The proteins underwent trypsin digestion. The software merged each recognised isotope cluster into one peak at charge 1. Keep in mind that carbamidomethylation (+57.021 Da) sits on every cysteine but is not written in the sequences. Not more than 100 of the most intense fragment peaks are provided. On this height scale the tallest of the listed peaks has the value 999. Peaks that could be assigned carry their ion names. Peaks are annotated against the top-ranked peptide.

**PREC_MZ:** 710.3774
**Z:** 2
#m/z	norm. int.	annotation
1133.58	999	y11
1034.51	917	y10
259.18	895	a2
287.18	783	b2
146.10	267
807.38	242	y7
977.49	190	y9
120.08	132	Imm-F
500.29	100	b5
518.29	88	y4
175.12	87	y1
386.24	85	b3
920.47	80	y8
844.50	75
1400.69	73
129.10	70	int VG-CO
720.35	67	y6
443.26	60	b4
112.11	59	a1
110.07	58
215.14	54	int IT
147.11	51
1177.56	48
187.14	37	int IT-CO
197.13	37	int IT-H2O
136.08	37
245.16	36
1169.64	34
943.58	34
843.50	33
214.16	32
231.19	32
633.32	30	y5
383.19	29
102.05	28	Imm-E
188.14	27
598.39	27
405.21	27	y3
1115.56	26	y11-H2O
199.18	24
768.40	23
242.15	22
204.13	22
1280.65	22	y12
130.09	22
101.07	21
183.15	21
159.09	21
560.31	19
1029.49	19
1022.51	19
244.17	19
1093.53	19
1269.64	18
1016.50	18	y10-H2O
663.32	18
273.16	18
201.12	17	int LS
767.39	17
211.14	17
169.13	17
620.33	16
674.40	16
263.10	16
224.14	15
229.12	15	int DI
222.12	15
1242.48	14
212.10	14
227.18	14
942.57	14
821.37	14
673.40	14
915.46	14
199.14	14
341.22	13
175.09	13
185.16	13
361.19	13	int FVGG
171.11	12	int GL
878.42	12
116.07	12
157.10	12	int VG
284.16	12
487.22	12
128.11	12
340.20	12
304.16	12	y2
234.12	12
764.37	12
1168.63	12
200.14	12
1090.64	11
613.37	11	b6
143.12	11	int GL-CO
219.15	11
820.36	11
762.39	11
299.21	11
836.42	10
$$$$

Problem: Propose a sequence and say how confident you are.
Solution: [Delta:H(2)C(2)]-IFVGGLSSDITER
Certainty: fairly high

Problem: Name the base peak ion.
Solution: For m/z 1133.58, the assignment is y11: the last 11 residues (VGGLSSDITER), charge 1+.

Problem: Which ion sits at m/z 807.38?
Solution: The signal at m/z 807.38 corresponds to y7, namely the last 7 residues (SSDITER), charge 1+.